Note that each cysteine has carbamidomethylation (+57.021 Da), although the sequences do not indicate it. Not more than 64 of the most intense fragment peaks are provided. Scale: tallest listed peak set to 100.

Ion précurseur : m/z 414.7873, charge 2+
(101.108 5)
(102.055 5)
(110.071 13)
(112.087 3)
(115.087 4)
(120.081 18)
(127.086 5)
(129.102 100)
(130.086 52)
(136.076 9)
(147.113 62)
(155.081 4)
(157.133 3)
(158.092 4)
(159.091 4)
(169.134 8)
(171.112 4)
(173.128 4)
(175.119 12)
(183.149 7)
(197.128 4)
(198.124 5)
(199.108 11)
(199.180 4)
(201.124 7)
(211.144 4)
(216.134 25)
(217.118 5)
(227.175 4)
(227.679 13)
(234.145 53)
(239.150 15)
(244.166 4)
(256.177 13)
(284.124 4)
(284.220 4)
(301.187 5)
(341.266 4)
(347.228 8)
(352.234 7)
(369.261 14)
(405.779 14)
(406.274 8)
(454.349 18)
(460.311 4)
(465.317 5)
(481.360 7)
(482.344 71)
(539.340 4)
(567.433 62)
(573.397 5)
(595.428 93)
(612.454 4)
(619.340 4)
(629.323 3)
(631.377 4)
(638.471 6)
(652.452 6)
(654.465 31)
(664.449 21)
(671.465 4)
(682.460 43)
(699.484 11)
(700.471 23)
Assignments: 147.113 y1 +K, 234.145 y2 +S, 347.228 y3 +L, 460.311 y4 +L, 573.397 y5 +L, 256.177 b2 +VR, 369.261 b3 +L, 482.344 b4 +L, 595.428 b5 +L, 682.460 b6 +S, 129.102 y1-H2O, 130.086 y1-NH3, 216.134 y2-H2O, 217.118 y2-NH3, 239.150 b2-NH3, 352.234 b3-NH3, 465.317 b4-NH3, 664.449 b6-H2O, 341.266 a3, 454.349 a4, 567.433 a5, 654.465 a6, 405.779 prec-H2O²⁺, 406.274 prec-NH3²⁺, 173.128 int(LS-CO), 199.180 int(LL-CO), 201.124 int(LS), 227.175 int(LL), 101.108 imm. K, 112.087 imm. R-NH3
Ranked matches:
1. VRLLLSK, 99%
Elemental formula: C38H73N11O9; Calculated mass: 827.5593 Da; Error: +0.9 ppm; Bonds covered: 5 of 6; Protein match: Small ribosomal subunit protein eS6 (RPS6, P62753); Position in protein: 73-79; Neutral mass: 827.560 Da; Stretches of unproven order: V1-R2

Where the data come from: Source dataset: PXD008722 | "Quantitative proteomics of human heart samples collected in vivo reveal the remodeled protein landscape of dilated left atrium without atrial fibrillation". Taxonomy: Homo sapiens. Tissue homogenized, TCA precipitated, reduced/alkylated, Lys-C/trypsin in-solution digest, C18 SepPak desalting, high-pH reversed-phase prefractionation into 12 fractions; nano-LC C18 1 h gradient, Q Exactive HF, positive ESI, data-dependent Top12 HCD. Recorded for this sample: material: right atrium biopsy; clinical group: mitral valve regurgitation; fraction: 6. Digestion was done with trypsin. Precursors were fragmented using HCD.